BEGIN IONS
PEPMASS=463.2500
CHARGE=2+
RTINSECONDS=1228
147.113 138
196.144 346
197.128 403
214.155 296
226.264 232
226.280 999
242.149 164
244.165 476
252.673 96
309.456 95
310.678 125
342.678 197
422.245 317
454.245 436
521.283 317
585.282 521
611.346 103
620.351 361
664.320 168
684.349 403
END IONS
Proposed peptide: QLVGM[Oxidation]HPK (0.98)
PTMs: oxidation on M5
Elemental formula: C40H68N12O11S
Monoisotopic mass: 924.4851 Da
Bonds covered: 4 of 7
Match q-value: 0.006
Protein: Elongation factor 3 (CHLRE_04g222700v5, A8ISZ1)
Position in protein: 167-174
Residues whose order the peaks leave open: Q1-L2, G4-H6
Peak labels: 147.113 -> y1 | 244.165 -> y2 | 585.282 -> y5 | 684.349 -> y6 | 342.678 -> y6^2+ | 242.149 -> b2 | 521.283 -> y5-CH4SO | 620.351 -> y6-CH4SO | 310.678 -> y6-CH4SO^2+ | 664.320 -> b6-H2O | 214.155 -> a2 | 454.245 -> precursor-H2O^2+

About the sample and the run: Species in the dataset: Synechocystis sp. PCC 6803 and Chlamydomonas reinhardtii. Sample details: extract: co-immunoprecipitation eluate, in-gel trypsin digest. Digestion: trypsin. The fragmentation method was HCD.